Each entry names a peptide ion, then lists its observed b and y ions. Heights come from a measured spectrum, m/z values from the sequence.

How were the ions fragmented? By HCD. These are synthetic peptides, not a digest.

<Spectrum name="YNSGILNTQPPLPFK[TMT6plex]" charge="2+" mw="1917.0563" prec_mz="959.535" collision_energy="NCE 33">
<mz>278.1135 365.1456 376.2757 422.1670 523.3442 535.2511 620.3969 648.3351 733.4810 830.5338 863.4258 927.5865 991.4843 1055.6451 1156.6927 1270.7357 1383.8197</mz>
<ab>70 20 210 40 40 50 719 30 80 170 20 999 10 10 30 30 20</ab>
<assignment>"b2" "b3" "y1" "b4" "y2" "b5" "y3" "b6" "y4" "y5" "b8" "y6" "b9" "y7" "y8" "y9" "y10"</assignment>
</Spectrum>

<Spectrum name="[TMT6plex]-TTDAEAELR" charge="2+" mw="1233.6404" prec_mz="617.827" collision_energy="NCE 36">
<mz>175.1190 288.2030 331.2179 488.2827 547.2925 618.3297 688.3624 747.3722 803.3893 818.4093 904.4371 947.4519</mz>
<ab>150 120 20 40 70 999 60 40 20 40 20 80</ab>
<assignment>"y1" "y2" "b1" "y4" "b3" "b4" "y6" "b5" "y7" "b6" "y8" "b7"</assignment>
</Spectrum>

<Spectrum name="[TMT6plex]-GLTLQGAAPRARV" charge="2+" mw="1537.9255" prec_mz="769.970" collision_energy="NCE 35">
<mz>274.1874 287.1917 345.2245 400.2757 501.3234 570.3358 597.8615 598.3784 614.4075 711.4305 740.4526 742.4661 797.4741 799.4875 870.5247 925.5327 941.5618 1038.6145 1139.6643 1265.7527</mz>
<ab>39 131 79 184 263 26 66 131 131 999 171 158 105 79 145 79 223 79 92 66</ab>
<assignment>"y2" "b1" "y3" "b2" "b3" "y11^2" "b10^2" "y5" "b4" "b12^2" "y7" "b5" "y8" "b6" "b7" "y9" "b8" "y10" "y11" "b11"</assignment>
</Spectrum>

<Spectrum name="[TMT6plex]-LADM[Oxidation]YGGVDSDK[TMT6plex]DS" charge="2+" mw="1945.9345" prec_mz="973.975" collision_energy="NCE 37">
<mz>343.2543 414.2914 529.3184 578.3347 676.3537 693.3616 780.3937 839.4171 863.9398 895.4206 896.4385 921.4532 953.4600 994.4890 1051.5105 1052.5284 1108.5320 1167.5553 1254.5874 1271.5953 1369.6143 1418.6307 1726.8722</mz>
<ab>430 250 999 599 70 120 400 20 10 130 50 50 20 30 80 30 160 30 20 60 20 10 30</ab>
<assignment>"b1" "b2" "b3" "y3" "b4" "y4" "y5" "b5" "b12^2" "y6" "b6" "b13^2" "b7" "y7" "y8" "b8" "y9" "b9" "b10" "y10" "b11" "y11" "b12"</assignment>
</Spectrum>

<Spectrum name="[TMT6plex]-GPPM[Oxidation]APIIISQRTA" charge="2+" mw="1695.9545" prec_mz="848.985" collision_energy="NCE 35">
<mz>287.1917 347.2037 384.2444 475.2623 562.2944 628.3326 657.3659 675.3784 699.3697 705.8923 753.9368 788.4625 909.5065 998.5993 1022.5906 1069.6365 1135.6747 1222.7067 1313.7246 1410.7773</mz>
<ab>999 105 263 53 158 158 53 210 210 315 105 210 158 789 158 368 105 158 105 105</ab>
<assignment>"b1" "y3" "b2" "y4" "y5" "b4" "y12^2" "y6" "b5" "y13^2" "b12^2" "y7" "b7" "y9" "b8" "y10" "b9" "b10" "y12" "y13"</assignment>
</Spectrum>

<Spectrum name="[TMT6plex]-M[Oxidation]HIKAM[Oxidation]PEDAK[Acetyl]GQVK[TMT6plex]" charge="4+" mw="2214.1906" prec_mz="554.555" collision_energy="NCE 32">
<mz>238.1757 302.2050 330.7157 376.2757 378.2254 413.7440 415.7685 475.3441 487.2617 519.2652 538.2723 580.9586 600.3093 603.4027 613.9813 621.8482 657.8228 660.4242 693.3414 695.3659 755.4435 778.3942 806.9048 826.4807 870.9341 973.5161</mz>
<ab>30 20 10 999 30 40 40 719 190 60 60 20 70 150 10 30 210 460 330 10 20 130 70 20 60 60</ab>
<assignment>"y2^2" "y3^2" "y4^2" "y1" "b4^2" "b5^2" "y5^2" "y2" "b6^2" "b11^3" "b12^3" "b13^3" "b8^2" "y3" "b14^3" "y9^2" "b9^2" "y4" "b10^2" "y10^2" "b4" "b11^2" "b12^2" "b5" "b13^2" "b6"</assignment>
</Spectrum>

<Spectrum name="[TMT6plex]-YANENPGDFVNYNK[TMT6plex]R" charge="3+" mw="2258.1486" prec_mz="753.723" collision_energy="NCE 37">
<mz>175.1190 323.7135 393.2336 405.2452 462.2667 464.2707 511.8009 532.3768 578.3136 585.3351 642.8485 646.4198 671.3593 707.3562 719.8857 776.9071 809.4831 821.3991 841.4284 898.4499 923.5260 933.9684 975.4733 1022.5944 1043.0258 1090.5002 1169.6628 1237.5687 1284.6898 1341.7113 1438.7640 1552.8070</mz>
<ab>295 33 491 115 65 295 49 33 393 901 98 65 33 655 491 147 82 999 33 33 229 147 33 115 180 442 180 82 98 82 279 82</ab>
<assignment>"y1" "y3^2" "b1" "y4^2" "y5^2" "b2" "y6^2" "y2" "b3" "y7^2" "y8^2" "y3" "y9^2" "b4" "y10^2" "y11^2" "y4" "b5" "y12^2" "y13^2" "y5" "y14^2" "b7" "y6" "b14^2" "b8" "y7" "b9" "y8" "y9" "y10" "y11"</assignment>
</Spectrum>

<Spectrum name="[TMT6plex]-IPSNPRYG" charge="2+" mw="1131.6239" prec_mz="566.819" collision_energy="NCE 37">
<mz>239.1026 343.2543 447.7716 492.2565 527.3391 606.2994 641.3820 693.3315 738.4348 790.3842</mz>
<ab>30 340 90 130 50 20 210 40 40 999</ab>
<assignment>"y2" "b1" "b6^2" "y4" "b3" "y5" "b4" "y6" "b5" "y7"</assignment>
</Spectrum>

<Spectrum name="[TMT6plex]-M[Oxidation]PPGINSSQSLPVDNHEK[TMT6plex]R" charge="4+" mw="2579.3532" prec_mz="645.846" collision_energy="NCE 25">
<mz>175.1190 377.2056 408.5613 446.2560 456.7643 474.2584 475.2667 514.2778 517.9529 546.9636 563.8120 575.9742 612.3383 613.9885 628.3326 668.8804 712.3964 741.4167 776.4257 819.9417 855.4596 863.4577 920.4792 942.4916 1029.5237 1244.6143</mz>
<ab>10 90 50 20 50 10 10 10 30 40 10 30 999 60 110 180 609 220 280 180 120 120 60 60 50 10</ab>
<assignment>"y1" "b1" "y8^3" "y9^3" "y5^2" "b2" "y10^3" "y6^2" "y11^3" "y12^3" "y7^2" "y13^3" "y8^2" "y14^3" "b4" "y9^2" "y10^2" "b5" "y11^2" "y12^2" "b6" "y13^2" "y14^2" "b7" "b8" "b10"</assignment>
</Spectrum>

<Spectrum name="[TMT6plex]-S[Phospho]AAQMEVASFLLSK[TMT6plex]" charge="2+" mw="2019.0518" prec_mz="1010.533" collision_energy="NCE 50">
<mz>376.2757 397.1686 463.3078 468.2057 539.2428 576.3918 667.3014 689.4759 798.3419 836.5443 923.5764 927.3845 994.6135</mz>
<ab>899 809 999 130 210 420 290 140 120 80 60 90 70</ab>
<assignment>"y1" "b1" "y2" "b2" "b3" "y3" "b4" "y4" "b5" "y5" "y6" "b6" "y7"</assignment>
</Spectrum>

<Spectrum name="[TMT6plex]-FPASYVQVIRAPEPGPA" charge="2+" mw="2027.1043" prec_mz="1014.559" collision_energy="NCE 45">
<mz>187.1077 244.1292 341.1819 377.2386 474.2914 545.3285 632.3605 638.3144 794.4155 795.4238 894.4922 907.4996 1006.5680 1022.5508 1121.6193 1134.6266 1233.6949 1234.7034 1396.7583 1483.7904 1651.8802</mz>
<ab>999 509 789 989 130 170 270 50 90 340 140 40 50 150 50 50 60 40 20 30 70</ab>
<assignment>"y2" "y3" "y4" "b1" "b2" "b3" "b4" "y7" "y8" "b5" "b6" "y9" "y10" "b7" "b8" "y11" "y12" "b9" "y13" "y14" "y16"</assignment>
</Spectrum>

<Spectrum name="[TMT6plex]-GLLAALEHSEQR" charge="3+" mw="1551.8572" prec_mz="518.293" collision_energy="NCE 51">
<mz>175.1190 287.1917 303.1775 328.6592 400.2757 432.2201 513.3598 519.2521 584.3969 655.4340 656.3110 768.5181 785.3536 897.5607 969.4749</mz>
<ab>280 410 310 30 909 50 999 260 869 280 120 30 40 10 10</ab>
<assignment>"y1" "b1" "y2" "y5^2" "b2" "y3" "b3" "y4" "b4" "b5" "y5" "b6" "y6" "b7" "y8"</assignment>
</Spectrum>